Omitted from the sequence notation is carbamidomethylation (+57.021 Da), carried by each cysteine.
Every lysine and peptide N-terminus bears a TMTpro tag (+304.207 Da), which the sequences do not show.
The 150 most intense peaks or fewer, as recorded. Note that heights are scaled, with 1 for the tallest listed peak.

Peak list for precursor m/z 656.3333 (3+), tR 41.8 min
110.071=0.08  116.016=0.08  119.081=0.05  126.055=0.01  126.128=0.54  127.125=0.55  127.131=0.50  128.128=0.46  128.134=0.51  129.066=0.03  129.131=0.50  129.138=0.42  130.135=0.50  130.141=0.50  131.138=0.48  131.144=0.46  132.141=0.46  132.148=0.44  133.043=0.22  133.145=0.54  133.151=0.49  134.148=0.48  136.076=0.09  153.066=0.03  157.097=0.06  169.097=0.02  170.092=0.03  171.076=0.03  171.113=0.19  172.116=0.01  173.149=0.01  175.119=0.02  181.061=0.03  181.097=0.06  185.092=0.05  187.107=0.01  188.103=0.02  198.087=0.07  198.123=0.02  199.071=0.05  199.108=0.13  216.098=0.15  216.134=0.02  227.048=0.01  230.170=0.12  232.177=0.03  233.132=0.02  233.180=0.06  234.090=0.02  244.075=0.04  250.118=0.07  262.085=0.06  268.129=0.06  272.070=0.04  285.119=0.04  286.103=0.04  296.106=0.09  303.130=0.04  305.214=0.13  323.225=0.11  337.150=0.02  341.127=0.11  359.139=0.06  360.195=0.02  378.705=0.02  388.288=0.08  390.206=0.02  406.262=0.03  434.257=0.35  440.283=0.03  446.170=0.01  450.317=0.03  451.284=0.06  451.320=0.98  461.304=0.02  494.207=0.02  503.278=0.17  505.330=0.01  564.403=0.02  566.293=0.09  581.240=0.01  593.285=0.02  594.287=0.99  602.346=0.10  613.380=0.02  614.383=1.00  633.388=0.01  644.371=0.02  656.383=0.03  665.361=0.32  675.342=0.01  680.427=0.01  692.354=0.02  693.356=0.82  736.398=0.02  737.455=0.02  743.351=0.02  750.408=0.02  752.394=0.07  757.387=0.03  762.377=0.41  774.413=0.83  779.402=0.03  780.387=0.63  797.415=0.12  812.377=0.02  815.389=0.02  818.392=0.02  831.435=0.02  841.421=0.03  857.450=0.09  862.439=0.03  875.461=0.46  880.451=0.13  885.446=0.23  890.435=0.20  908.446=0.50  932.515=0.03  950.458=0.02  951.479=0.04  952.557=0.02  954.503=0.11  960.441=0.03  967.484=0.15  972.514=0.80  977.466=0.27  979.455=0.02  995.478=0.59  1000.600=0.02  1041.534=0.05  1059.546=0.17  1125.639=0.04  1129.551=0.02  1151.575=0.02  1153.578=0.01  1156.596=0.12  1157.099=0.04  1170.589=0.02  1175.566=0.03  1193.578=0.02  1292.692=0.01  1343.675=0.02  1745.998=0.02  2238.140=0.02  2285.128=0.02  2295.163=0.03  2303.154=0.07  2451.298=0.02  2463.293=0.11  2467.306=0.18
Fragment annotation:
451.320  y1 +K
614.383  y2 +Y
774.413  y3 +C
875.461  y4 +T
972.514  y5 +P
1059.546  y6 +S
434.257  b1 +E
594.287  b2 +C
693.356  b3 +V
780.387  b4 +S
908.446  b5 +Q
995.478  b6 +S
1193.578  b8 +PT
757.387  y3-NH3
857.450  y4-H2O
954.503  y5-H2O
1041.534  y6-H2O
675.342  b3-H2O
762.377  b4-H2O
890.435  b5-H2O
977.466  b6-H2O
1175.566  b8-H2O
406.262  a1
566.293  a2
665.361  a3
752.394  a4
880.451  a5
967.484  a6
157.097  SP-CO internal
169.097  VS-H2O internal
171.113  PT-CO internal
181.097  PT-H2O internal
185.092  SP internal
187.107  VS internal
188.103  SQ-CO internal
198.087  SQ-H2O internal
199.108  PT internal
216.098  SQ internal
234.090  TC-CO internal
244.075  TC-H2O internal
262.085  TC internal
285.119  SQS-H2O internal
303.130  SQS internal
341.127  PTC-H2O internal
359.139  PTC internal
446.170  SPTC internal
133.043  immonium C(cam)
136.076  immonium Y
305.214  cleaved tag
126.128  reporter
127.125  reporter
127.131  reporter
128.128  reporter
128.134  reporter
129.131  reporter
129.138  reporter
130.135  reporter
130.141  reporter
131.138  reporter
131.144  reporter
132.141  reporter
132.148  reporter
133.145  reporter
133.151  reporter
134.148  reporter
172.116  PT-CO internal M+1
Assignment: ECVSQSPTCYK
How sure: 0.99
Close rivals: -
Monoisotopic mass: 1965.9785 Da; Share of listed intensity explained: 85%; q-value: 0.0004; Residues whose order the peaks leave open: none

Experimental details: Species of origin: Rattus norvegicus. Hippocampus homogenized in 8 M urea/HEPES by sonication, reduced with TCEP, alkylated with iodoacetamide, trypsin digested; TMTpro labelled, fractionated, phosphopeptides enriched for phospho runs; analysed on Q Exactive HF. Recorded for this sample: material: hippocampus; time: young adult (8 weeks old at start); tmt mix: ethanol gavage and water gavage rats; fraction: 23. Digestion was done with trypsin. MS instrument: Q Exactive HF.